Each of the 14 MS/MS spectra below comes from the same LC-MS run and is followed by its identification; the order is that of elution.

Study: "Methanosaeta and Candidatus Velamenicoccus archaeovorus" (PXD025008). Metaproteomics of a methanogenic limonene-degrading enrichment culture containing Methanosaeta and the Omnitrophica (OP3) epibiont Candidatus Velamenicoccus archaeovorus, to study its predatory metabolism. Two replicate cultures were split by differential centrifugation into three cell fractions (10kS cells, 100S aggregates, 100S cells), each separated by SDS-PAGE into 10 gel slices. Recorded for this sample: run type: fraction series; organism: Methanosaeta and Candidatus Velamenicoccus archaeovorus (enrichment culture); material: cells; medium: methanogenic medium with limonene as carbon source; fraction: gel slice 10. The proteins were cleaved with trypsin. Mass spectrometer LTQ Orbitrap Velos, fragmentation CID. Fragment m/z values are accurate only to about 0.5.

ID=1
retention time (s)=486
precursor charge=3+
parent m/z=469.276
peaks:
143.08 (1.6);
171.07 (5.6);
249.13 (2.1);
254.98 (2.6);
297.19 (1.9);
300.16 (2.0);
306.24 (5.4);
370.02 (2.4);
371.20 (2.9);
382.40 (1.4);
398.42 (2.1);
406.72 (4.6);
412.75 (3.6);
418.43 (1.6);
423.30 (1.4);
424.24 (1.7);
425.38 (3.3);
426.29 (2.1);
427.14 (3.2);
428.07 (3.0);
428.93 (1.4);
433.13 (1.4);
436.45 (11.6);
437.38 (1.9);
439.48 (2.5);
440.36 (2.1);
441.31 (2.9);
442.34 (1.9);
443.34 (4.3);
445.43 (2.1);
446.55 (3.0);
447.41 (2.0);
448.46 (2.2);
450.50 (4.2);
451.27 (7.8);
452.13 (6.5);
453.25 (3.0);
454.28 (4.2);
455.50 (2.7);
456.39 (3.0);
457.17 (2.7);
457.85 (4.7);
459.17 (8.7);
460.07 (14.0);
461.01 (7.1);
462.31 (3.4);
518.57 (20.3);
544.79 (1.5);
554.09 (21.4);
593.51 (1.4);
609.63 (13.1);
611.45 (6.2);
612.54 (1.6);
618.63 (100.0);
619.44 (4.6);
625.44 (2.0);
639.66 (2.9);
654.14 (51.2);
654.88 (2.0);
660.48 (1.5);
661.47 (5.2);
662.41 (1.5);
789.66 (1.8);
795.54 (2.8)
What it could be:
1. VAEAPAKKPAPAAGK (0.99)
Molecular formula: C63H108N18O18 | Bonds covered: 6 of 14 | Order not shown by the fragments: P5-K8, P9-A10, P11-K15
Peak labels: y(5) = 443.34, y(7) = 611.45, y(7)++ = 306.24, y(11)++ = 518.57, y(12)++ = 554.09, y(13)++ = 618.63, y(14)++ = 654.14, y(14)+++ = 436.45, b(2) = 171.07, b(3) = 300.16, b(4) = 371.20, b(8) = 795.54, b(8)++ = 398.42, y(13)-H2O++ = 609.63, y(7) iso1 = 612.54

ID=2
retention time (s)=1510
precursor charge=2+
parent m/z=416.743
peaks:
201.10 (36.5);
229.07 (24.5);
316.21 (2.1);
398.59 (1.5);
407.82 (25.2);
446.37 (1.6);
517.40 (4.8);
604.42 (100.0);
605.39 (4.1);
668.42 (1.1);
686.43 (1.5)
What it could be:
1. DISATVVK (0.99)
Molecular formula: C36H65N9O13 | Bonds covered: 4 of 7 | Order not shown by the fragments: D1-I2, T5-V7
Peak labels: y(4) = 446.37, y(5) = 517.40, y(6) = 604.42, b(2) = 229.07, b(3) = 316.21, b(7) = 686.43, b(7)-H2O = 668.42, a(2) = 201.10, precursor-H2O++ = 407.82, y(6) iso1 = 605.39

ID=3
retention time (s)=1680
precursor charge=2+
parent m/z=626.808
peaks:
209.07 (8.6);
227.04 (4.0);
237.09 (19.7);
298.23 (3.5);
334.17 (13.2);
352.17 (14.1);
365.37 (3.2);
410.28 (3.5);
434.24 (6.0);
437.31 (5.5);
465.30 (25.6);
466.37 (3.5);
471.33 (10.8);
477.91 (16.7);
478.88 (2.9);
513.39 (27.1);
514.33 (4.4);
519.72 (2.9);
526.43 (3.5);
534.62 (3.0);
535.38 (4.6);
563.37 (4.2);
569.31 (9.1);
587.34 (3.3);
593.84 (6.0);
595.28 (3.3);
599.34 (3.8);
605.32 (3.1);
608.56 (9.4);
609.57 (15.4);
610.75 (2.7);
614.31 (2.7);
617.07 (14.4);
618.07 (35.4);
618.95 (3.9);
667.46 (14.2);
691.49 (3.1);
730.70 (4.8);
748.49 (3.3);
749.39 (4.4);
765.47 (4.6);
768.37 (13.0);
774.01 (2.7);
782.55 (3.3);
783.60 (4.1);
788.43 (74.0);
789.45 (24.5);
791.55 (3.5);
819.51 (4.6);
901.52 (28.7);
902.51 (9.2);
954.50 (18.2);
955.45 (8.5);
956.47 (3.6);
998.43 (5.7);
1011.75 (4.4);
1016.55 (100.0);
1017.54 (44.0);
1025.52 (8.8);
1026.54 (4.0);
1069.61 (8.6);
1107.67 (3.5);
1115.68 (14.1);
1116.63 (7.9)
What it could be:
1. HVDLPQEMQR (0.99)
Molecular formula: C52H85N17O17S | Bonds covered: 7 of 9 | Order not shown by the fragments: M8-R10
Peak labels: y(3) = 434.24, y(4) = 563.37, y(5) = 691.49, y(6) = 788.43, y(7) = 901.52, y(8) = 1016.55, y(9) = 1115.68, b(2) = 237.09, b(3) = 352.17, b(4) = 465.30, b(7) = 819.51, y(8)-H2O = 998.43, b(3)-H2O = 334.17, a(2) = 209.07, a(4) = 437.31, precursor-H2O++ = 618.07, b(4) iso1 = 466.37, y(6) iso1 = 789.45, y(7) iso1 = 902.51, y(8) iso1 = 1017.54, y(9) iso1 = 1116.63

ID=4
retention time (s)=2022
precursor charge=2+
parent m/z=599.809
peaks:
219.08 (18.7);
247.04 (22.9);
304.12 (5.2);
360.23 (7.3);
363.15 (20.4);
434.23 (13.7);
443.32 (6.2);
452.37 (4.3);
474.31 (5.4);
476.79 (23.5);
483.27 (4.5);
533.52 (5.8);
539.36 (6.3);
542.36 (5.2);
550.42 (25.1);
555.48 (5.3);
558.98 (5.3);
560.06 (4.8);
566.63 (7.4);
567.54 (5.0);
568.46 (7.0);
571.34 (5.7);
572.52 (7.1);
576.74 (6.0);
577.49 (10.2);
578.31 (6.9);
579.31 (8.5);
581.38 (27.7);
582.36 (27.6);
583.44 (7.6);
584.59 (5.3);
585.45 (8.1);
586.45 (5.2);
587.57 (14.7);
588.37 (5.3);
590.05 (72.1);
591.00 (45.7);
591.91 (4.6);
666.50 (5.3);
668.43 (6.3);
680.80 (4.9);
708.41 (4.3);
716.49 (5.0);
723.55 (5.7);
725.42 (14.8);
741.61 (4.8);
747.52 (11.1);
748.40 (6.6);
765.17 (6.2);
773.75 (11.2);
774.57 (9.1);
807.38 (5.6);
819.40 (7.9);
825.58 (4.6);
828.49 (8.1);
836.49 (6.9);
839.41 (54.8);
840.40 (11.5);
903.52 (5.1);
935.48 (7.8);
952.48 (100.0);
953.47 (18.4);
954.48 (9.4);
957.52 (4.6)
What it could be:
1. VFLNQYASEK (0.99)
Molecular formula: C55H83N13O17 | Bonds covered: 6 of 9 | Order not shown by the fragments: Q5-Y6, S8-K10
Peak labels: y(3) = 363.15, y(4) = 434.23, y(6) = 725.42, y(7) = 839.41, y(8) = 952.48, y(8)++ = 476.79, y(9)++ = 550.42, b(2) = 247.04, b(3) = 360.23, b(4) = 474.31, b(7) = 836.49, y(5)-H2O = 579.31, y(6)-NH3 = 708.41, y(8)-NH3 = 935.48, b(7)-NH3 = 819.40, a(2) = 219.08, y(7) iso1 = 840.40, y(8) iso1 = 953.47

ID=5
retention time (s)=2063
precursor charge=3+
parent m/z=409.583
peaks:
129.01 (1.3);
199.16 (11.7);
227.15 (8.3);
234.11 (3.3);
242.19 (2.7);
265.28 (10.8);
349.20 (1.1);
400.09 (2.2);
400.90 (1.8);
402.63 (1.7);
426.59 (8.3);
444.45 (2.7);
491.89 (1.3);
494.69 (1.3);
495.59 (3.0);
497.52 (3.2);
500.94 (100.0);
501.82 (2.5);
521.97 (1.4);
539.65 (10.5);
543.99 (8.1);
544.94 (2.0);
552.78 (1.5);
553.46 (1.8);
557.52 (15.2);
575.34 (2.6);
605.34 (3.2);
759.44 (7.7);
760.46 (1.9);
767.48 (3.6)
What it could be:
1. IILKPLEADSK (0.99)
Molecular formula: C56H99N13O17 | Bonds covered: 5 of 10 | Order not shown by the fragments: P5-D9, S10-K11
Peak labels: y(2) = 234.11, y(7) = 759.44, y(8)++ = 444.45, y(9)++ = 500.94, y(10)++ = 557.52, b(2) = 227.15, b(9)++ = 497.52, a(2) = 199.16, y(7) iso1 = 760.46

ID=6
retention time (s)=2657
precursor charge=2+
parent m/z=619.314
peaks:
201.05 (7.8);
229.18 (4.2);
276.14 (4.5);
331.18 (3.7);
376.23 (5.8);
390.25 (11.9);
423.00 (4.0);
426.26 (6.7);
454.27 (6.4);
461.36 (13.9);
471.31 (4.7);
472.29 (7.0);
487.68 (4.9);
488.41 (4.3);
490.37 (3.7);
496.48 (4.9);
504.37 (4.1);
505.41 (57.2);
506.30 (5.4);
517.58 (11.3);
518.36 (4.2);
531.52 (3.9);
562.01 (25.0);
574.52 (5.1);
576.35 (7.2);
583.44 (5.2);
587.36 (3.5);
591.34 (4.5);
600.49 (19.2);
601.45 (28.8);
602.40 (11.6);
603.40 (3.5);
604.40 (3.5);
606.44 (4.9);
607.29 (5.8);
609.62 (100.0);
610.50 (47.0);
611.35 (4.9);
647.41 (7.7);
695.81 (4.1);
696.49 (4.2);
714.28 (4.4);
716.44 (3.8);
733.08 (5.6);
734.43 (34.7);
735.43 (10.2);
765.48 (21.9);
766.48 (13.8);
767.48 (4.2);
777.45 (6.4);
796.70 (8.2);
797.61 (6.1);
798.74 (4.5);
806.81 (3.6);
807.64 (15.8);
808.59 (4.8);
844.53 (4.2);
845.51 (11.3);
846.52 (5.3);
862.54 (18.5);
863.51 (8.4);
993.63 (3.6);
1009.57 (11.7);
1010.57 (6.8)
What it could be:
1. DLFQSADWKK (0.99)
Molecular formula: C57H84N14O17 | Bonds covered: 7 of 9 | Order not shown by the fragments: W8-K10
Peak labels: y(3) = 461.36, y(4) = 576.35, y(5) = 647.41, y(6) = 734.43, y(7) = 862.54, y(8) = 1009.57, y(8)++ = 505.41, y(9)++ = 562.01, b(2) = 229.18, b(3) = 376.23, b(4) = 504.37, b(5) = 591.34, b(7) = 777.45, y(6)-H2O = 716.44, y(7)-H2O = 844.53, y(7)-NH3 = 845.51, y(6) iso1 = 735.43, y(7)-NH3 iso1 = 846.52, y(7) iso1 = 863.51, y(8) iso1 = 1010.57

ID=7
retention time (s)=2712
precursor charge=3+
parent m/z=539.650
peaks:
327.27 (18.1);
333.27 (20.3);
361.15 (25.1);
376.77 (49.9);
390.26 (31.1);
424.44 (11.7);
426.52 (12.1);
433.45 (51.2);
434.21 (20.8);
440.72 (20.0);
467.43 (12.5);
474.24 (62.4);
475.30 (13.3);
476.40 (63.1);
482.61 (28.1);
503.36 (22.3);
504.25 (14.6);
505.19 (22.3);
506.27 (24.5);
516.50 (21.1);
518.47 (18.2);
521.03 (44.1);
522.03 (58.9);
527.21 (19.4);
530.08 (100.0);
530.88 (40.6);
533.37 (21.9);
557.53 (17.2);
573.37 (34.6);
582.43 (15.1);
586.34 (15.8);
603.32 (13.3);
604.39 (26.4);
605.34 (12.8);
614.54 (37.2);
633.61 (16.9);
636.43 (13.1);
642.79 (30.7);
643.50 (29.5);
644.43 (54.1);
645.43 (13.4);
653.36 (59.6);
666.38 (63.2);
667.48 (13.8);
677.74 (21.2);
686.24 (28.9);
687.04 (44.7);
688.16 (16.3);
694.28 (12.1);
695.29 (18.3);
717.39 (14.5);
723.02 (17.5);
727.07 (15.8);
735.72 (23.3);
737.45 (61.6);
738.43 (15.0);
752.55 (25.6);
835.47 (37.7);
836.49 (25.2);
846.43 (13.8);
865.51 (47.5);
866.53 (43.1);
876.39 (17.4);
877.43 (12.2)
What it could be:
1. KVPASVAVQAYLGSVK (0.99)
Molecular formula: C74H125N19O21 | Bonds covered: 8 of 15 | Order not shown by the fragments: K1-V6, S14-K16
Peak labels: y(3) = 333.27, y(4) = 390.26, y(5) = 503.36, y(6) = 666.38, y(7) = 737.45, y(8) = 865.51, y(8)++ = 433.45, y(10)++ = 518.47, b(6) = 582.43, b(7) = 653.36, b(7)++ = 327.27, b(8) = 752.55, b(8)++ = 376.77, b(9)++ = 440.72, b(10)++ = 476.40, b(12)++ = 614.54, b(13)++ = 642.79, b(7)-NH3 = 636.43, y(6) iso1 = 667.48, y(7) iso1 = 738.43

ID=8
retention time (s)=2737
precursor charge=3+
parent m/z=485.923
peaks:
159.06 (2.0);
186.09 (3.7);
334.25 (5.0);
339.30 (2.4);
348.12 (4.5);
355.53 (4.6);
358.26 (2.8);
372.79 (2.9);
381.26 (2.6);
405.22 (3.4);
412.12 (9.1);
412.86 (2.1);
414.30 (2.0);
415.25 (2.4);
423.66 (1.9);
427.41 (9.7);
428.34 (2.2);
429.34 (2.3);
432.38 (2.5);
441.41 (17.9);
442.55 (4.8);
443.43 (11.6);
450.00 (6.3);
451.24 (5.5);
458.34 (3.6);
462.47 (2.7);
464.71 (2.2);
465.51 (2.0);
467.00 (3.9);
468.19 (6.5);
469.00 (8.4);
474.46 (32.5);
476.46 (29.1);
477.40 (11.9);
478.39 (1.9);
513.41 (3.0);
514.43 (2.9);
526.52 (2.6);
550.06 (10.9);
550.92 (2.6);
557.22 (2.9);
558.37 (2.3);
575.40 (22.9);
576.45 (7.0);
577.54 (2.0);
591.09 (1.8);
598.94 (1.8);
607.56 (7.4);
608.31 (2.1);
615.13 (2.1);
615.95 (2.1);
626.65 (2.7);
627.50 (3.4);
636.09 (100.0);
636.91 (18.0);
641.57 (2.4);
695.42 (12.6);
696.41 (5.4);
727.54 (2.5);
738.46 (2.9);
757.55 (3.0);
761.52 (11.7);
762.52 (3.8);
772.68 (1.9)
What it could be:
1. GKGDLSHWVAMVR (0.99)
Molecular formula: C64H102N20O17S | Bonds covered: 8 of 12 | Order not shown by the fragments: G1-K2, L5-S6, M11-R13
Peak labels: y(3) = 405.22, y(4) = 476.46, y(5) = 575.40, y(6) = 761.52, y(7)++ = 450.00, y(9)++ = 550.06, y(10)++ = 607.56, y(11)++ = 636.09, b(2) = 186.09, b(4) = 358.26, b(7) = 695.42, b(8)++ = 441.41, a(5) = 443.43, y(4) iso1 = 477.40, y(5) iso1 = 576.45, b(7) iso1 = 696.41, y(6) iso1 = 762.52

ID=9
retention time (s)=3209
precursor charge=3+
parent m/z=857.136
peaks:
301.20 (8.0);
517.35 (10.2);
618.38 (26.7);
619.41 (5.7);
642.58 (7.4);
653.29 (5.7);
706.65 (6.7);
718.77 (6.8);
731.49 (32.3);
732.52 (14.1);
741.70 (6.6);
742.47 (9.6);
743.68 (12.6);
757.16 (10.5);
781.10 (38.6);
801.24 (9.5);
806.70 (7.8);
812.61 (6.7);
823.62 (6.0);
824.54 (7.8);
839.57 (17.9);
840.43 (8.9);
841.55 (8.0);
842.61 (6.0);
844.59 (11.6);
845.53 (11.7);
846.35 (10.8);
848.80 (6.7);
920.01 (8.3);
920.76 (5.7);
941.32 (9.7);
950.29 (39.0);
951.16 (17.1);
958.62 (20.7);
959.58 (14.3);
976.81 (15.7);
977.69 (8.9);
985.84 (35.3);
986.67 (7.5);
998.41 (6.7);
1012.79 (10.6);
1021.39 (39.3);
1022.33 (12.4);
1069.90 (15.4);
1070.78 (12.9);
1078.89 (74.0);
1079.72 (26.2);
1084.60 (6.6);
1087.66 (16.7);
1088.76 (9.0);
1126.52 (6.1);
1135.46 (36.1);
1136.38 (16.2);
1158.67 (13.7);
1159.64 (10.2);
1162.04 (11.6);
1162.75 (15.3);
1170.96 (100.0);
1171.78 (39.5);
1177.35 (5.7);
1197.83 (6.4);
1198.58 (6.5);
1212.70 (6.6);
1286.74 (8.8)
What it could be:
1. TQAIDAAGIKDKAQAENLLTQTLR (0.99)
Molecular formula: C109H189N33O38 | Bonds covered: 17 of 23 | Order not shown by the fragments: T1-Q2, G8-K10, Q21-R24
Peak labels: y(4) = 517.35, y(5) = 618.38, y(6) = 731.49, y(7) = 844.59, y(8) = 958.62, y(9) = 1087.66, y(10) = 1158.67, y(11) = 1286.74, y(13)++ = 743.68, y(14)++ = 801.24, y(17)++ = 950.29, y(18)++ = 985.84, y(19)++ = 1021.39, y(20)++ = 1078.89, y(21)++ = 1135.46, y(21)+++ = 757.16, y(22)++ = 1170.96, y(22)+++ = 781.10, b(3) = 301.20, b(11) = 1084.60, b(12) = 1212.70, b(13)++ = 642.58, b(14)++ = 706.65, b(16)++ = 806.70, b(18)++ = 920.01, b(7)-H2O = 653.29, b(9)-NH3 = 824.54, b(19)++ or y(18)-H2O++ = 976.81, y(5) iso1 = 619.41, y(6) iso1 = 732.52, y(8) iso1 = 959.58, y(9) iso1 = 1088.76, y(10) iso1 = 1159.64

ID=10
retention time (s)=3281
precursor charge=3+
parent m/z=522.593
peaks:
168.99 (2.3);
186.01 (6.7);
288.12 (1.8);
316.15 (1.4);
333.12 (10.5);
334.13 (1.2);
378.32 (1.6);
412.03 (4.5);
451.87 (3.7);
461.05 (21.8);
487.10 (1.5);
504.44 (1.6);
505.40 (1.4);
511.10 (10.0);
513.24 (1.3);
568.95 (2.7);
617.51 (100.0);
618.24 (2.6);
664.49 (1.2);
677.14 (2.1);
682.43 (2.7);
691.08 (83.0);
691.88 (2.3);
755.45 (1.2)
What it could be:
1. GQFPYAFPHFGAAR (0.90)
Molecular formula: C76H100N20O17 | Bonds covered: 5 of 13 | Order not shown by the fragments: G1-Q2, Y5-A6, P8-R14
Peak labels: y(7) = 755.45, y(8)++ = 451.87, y(10)++ = 568.95, y(11)++ = 617.51, y(12)++ = 691.08, y(12)+++ = 461.05, b(2) = 186.01, b(3) = 333.12, b(2)-NH3 = 168.99

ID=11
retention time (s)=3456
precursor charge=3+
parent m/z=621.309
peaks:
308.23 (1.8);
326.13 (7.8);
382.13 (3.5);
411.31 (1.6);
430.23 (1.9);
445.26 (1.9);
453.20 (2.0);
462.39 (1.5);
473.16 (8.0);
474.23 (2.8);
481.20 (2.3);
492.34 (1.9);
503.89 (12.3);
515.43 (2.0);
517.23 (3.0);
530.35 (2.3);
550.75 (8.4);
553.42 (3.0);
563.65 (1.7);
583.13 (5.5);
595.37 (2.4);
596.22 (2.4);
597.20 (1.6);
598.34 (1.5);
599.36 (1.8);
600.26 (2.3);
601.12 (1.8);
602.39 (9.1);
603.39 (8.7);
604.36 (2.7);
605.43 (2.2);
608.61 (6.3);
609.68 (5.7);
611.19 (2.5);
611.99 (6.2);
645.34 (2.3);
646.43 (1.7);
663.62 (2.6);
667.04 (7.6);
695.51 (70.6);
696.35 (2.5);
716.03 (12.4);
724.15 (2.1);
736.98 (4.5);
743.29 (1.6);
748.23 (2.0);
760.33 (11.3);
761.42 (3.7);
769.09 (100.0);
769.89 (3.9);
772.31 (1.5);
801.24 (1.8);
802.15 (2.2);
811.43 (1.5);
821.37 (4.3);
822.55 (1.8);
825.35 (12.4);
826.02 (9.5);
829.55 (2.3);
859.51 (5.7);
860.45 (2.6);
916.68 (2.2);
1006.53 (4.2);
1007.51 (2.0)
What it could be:
1. DPIFGVQFHPESIM(ox)TK (0.99)
Molecular formula: C85H128N20O25S | Bonds covered: 7 of 15 | Order not shown by the fragments: D1-P2, V6-Q7, F8-H9, P10-E11, S12-K16
Peak labels: y(5) = 595.37, y(7) = 821.37, y(9)++ = 553.42, y(11)++ = 667.04, y(12)++ = 695.51, y(13)++ = 769.09, y(14)++ = 825.35, y(14)+++ = 550.75, b(3) = 326.13, b(4) = 473.16, b(5) = 530.35, y(13)-NH3++ or y(13)-H2O++ = 760.33, b(4) iso1 = 474.23, y(7) iso1 = 822.55

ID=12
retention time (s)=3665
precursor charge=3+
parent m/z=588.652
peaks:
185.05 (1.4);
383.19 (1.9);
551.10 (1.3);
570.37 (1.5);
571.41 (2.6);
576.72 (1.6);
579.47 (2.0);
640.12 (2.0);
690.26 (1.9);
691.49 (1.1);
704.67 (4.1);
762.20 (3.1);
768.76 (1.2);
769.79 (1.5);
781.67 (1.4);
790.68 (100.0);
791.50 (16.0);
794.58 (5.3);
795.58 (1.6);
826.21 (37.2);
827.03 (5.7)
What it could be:
1. IAGDELDTAVVEYLKK (0.90)
Molecular formula: C79H130N18O27 | Bonds covered: 4 of 15 | Order not shown by the fragments: E5-K16
Peak labels: y(12)++ = 704.67, y(13)++ = 762.20, y(14)++ = 790.68, y(15)++ = 826.21, a(6) = 571.41

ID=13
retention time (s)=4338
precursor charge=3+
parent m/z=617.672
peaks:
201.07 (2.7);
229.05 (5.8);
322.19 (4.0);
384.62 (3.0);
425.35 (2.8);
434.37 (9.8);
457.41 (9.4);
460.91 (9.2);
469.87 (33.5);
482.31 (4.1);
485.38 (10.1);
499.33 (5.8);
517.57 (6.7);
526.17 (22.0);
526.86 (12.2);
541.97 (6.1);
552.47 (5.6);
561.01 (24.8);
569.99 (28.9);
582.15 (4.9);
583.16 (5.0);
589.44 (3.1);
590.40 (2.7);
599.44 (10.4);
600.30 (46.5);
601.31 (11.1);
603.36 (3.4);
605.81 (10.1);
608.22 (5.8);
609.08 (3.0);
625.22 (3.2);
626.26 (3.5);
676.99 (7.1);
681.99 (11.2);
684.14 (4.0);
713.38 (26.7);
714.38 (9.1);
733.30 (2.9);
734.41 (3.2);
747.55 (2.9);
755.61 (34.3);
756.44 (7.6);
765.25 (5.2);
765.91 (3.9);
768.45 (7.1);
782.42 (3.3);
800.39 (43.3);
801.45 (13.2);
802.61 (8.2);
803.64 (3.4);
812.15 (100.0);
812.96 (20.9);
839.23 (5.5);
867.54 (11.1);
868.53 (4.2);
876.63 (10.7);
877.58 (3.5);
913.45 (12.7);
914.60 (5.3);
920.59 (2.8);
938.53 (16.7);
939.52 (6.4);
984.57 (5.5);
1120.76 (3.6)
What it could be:
1. QVSALTPAVAISIDYFR (0.99)
Molecular formula: C85H135N21O25 | Bonds covered: 9 of 16 | Order not shown by the fragments: Q1-V2, S3-L5, T6-A8, I13-D14, F16-R17
Peak labels: y(2) = 322.19, y(3) = 485.38, y(5) = 713.38, y(6) = 800.39, y(7) = 913.45, y(7)++ = 457.41, y(8) = 984.57, y(12)++ = 676.99, y(15)++ = 812.15, b(5) = 499.33, b(8) = 768.45, b(9) = 867.54, b(9)++ = 434.37, b(10) = 938.53, b(10)++ = 469.87, b(11)++ = 526.17, b(12)++ = 569.99, y(6)-H2O = 782.42, b(5)-NH3 = 482.31, b(9)-H2O++ = 425.35, b(10)-H2O++ = 460.91, b(12)-H2O++ = 561.01, y(4) or b(6) = 600.30, y(5) iso1 = 714.38, y(6) iso1 = 801.45, b(9) iso1 = 868.53, y(7) iso1 = 914.60, b(10) iso1 = 939.52

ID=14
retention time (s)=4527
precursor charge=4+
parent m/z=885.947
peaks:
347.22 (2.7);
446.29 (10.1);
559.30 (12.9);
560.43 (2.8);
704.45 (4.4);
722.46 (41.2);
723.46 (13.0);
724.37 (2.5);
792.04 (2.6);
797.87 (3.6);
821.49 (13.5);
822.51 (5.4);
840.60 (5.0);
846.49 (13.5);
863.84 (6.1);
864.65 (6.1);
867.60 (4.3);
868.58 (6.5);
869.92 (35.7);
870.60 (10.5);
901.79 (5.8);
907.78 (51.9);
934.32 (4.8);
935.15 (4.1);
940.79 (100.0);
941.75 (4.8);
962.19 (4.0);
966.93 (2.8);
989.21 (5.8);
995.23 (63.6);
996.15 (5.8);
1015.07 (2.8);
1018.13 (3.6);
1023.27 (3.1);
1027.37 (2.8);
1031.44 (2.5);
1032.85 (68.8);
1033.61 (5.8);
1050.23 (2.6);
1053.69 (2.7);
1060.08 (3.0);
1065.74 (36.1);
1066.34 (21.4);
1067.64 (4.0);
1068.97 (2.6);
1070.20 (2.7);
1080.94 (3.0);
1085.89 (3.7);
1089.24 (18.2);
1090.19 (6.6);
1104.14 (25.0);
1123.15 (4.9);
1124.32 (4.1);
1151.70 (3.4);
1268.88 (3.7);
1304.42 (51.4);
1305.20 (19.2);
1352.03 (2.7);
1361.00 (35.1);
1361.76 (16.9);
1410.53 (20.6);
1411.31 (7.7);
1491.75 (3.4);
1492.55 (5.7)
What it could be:
1. DTGTVTLFAFDKGQGLSEHTAPFDALVYLVDGR (0.99)
Molecular formula: C160H242N40O51 | Bonds covered: 9 of 32 | Order not shown by the fragments: D1-A21, P22-D24, G32-R33
Peak labels: y(3) = 347.22, y(4) = 446.29, y(5) = 559.30, y(6) = 722.46, y(7) = 821.49, b(21)++ = 1089.24, b(24)+++ = 846.49, b(25)++ = 1304.42, b(26)++ = 1361.00, b(26)+++ = 907.78, b(27)++ = 1410.53, b(27)+++ = 940.79, b(28)++ = 1491.75, b(28)+++ = 995.23, b(29)+++ = 1032.85, b(30)+++ = 1065.74, b(31)+++ = 1104.14, y(6)-H2O = 704.45, b(17)++ or b(25)+++ = 869.92, y(5) iso1 = 560.43, y(6) iso1 = 723.46, y(7) iso1 = 822.51